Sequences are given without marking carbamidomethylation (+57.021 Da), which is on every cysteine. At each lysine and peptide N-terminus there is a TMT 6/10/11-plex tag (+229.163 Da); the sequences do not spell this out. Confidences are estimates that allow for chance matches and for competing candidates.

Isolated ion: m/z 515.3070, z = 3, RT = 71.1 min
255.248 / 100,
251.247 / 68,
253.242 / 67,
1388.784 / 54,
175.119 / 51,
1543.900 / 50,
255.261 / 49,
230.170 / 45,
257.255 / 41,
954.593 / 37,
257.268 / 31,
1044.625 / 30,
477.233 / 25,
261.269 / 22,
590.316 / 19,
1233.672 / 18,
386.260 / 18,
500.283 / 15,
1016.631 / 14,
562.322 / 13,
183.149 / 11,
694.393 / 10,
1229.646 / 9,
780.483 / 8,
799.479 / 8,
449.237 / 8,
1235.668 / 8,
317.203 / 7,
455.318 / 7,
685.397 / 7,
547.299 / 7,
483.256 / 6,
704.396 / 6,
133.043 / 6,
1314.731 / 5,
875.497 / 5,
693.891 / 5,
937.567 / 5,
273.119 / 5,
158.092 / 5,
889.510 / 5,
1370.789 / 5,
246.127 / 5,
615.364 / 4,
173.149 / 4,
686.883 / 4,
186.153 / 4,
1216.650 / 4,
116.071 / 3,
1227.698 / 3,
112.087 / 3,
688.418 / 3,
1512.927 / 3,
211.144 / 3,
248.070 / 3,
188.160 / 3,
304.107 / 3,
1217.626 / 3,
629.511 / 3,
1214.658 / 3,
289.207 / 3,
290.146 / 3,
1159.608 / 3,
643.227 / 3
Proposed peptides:
- SCIPKPIDR [99%]
Modifications: only the fixed ones
Monoisotopic mass: 1542.8958 Da
Error: +2.2 ppm
Explained intensity: 37%
Bonds covered: 6 of 8
What each peak is:
imm(R-NH3) 112.087
imm(C(cam)) 133.043
y1-NH3 158.092
y1 175.119
whole tag 230.170
y2-NH3 273.119
a1 289.207
y2 290.146
b1 317.203
a2 449.237
b2 477.233
y4-NH3 483.256
y4 500.283
a3 562.322
b3 590.316
b8++ 685.397
int. PKPID 780.483
y6-NH3 937.567
y6 954.593
a5 1016.631
b5 1044.625
y8 1227.698
precursor 1543.900

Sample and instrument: Source species: Cyprinodon variegatus. The study asks how the synthetic estrogen ethinyl estradiol changes the liver proteome of adult male sheepshead minnow. Fish were exposed to 100 ng/L ethinyl estradiol or a DMSO solvent control for 7 days. Five pools per treatment, each of three fish, were labelled in one TMT10-plex set and split into 8 fractions. Sample conditions: run type: fraction series; material: liver; sex: male; TMT mix: 5 ethinyl estradiol 100 ng/L pools and 5 solvent control (DMSO) pools; time: 7 days exposure. Digested with trypsin. For these measurements the instrument was LTQ Orbitrap Elite.